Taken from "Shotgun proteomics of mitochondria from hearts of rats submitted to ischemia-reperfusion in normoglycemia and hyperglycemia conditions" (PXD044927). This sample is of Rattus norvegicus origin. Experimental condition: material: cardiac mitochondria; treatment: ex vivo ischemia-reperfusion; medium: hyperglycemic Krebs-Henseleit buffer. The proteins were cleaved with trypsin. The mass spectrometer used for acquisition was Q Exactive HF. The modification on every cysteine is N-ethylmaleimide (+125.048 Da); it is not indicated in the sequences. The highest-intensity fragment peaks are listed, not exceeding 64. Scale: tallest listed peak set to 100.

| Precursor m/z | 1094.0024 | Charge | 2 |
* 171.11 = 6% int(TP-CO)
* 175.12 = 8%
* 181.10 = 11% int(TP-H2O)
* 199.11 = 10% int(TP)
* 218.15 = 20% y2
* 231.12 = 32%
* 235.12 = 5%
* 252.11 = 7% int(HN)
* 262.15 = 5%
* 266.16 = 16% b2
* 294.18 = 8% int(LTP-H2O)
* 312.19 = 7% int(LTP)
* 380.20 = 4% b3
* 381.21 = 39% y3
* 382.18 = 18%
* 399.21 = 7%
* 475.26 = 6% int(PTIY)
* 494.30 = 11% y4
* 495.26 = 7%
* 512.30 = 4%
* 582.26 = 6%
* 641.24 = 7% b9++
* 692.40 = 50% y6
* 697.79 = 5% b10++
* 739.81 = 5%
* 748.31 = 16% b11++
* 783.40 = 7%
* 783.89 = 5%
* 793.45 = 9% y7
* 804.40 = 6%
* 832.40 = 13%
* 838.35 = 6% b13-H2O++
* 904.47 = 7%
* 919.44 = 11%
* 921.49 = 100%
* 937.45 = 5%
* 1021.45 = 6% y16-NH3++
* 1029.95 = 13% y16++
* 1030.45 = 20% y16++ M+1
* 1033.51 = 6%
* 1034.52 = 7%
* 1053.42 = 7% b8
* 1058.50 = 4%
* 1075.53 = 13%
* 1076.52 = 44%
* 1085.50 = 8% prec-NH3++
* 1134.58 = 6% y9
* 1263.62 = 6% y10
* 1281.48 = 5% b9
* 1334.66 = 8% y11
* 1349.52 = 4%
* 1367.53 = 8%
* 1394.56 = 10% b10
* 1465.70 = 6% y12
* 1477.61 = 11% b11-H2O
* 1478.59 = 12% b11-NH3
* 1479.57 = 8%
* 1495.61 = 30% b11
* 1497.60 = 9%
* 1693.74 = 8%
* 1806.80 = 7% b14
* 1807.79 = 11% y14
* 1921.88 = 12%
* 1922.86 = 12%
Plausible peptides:
  KHNNCMAECLTPTIYAK (prob. 99%)
Mods: only the fixed ones
Calculated monoisotopic mass: 2185.9959 Da
Share of listed intensity explained: 51%
Neutral mass: 2185.990 Da